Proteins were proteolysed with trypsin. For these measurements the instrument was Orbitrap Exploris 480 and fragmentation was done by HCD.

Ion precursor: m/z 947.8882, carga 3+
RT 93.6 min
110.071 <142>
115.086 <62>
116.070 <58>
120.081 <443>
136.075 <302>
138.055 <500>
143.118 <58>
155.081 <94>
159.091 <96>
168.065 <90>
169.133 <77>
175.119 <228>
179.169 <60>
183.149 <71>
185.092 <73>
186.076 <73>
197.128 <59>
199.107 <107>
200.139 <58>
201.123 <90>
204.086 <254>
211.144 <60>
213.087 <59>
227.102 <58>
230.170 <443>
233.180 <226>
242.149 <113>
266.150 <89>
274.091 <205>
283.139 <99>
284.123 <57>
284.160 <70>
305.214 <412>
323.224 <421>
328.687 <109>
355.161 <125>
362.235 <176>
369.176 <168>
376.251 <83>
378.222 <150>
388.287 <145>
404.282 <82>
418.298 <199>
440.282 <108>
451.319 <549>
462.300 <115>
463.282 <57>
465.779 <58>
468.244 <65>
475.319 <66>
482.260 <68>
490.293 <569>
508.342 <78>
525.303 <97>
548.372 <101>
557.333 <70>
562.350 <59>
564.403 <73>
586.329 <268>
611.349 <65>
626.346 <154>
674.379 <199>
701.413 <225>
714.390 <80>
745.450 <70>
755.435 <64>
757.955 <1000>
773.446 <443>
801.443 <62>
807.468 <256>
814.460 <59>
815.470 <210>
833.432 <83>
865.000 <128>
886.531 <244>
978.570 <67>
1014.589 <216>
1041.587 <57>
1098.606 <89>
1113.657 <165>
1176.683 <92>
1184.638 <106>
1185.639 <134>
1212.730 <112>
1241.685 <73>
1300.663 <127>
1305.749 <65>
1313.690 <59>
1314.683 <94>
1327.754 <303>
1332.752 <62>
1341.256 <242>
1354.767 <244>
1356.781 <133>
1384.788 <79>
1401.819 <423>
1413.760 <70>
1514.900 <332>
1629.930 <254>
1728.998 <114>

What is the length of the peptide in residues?
20 residues long.

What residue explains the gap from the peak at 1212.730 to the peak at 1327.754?
The peaks are 115.024 apart, matching asparagine (N) with deamidation with residue mass 115.027.

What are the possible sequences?
(+304.21)-GQPSVLQVVN(+0.98)LPIVERPVC(+57.02)K(+304.21)
Assignment confidence: 0.99

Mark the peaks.
int(PV-CO) (169.133), int(LP-CO) (183.149), int(PS) (185.092), int(PV) (197.128), int(LP) (211.144), int(LQ) (242.149), int(PSV-H2O) (266.150), int(PSV) (284.160), cleaved tag (305.214), b1 (362.235), y1 (451.319), a2 (462.300), b2 (490.293), int(PSVLQ) (525.303), y2 (611.349), b4 (674.379), y9^2 (701.413), a5 (745.450), b5-H2O (755.435), y10^2 (757.955), b5 (773.446), y4 (807.468), y11^2 (815.470), y12^2 (865.000), b6 (886.531), y14^2 (978.570), b7 (1014.589), b8 (1113.657), y18^2 (1176.683), b9 (1212.730), b10 (1327.754), y9-NH3 (1384.788), y9 (1401.819), y10 (1514.900), y11 (1629.930), y12 (1728.998)

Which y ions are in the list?
y1, y2, y4, y9, y10, y11, y12, y14 and y18.

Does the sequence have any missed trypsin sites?
No missed cleavages.

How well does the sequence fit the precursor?
The calculated m/z equals 947.8887; accordingly, the error equals -0.5 ppm.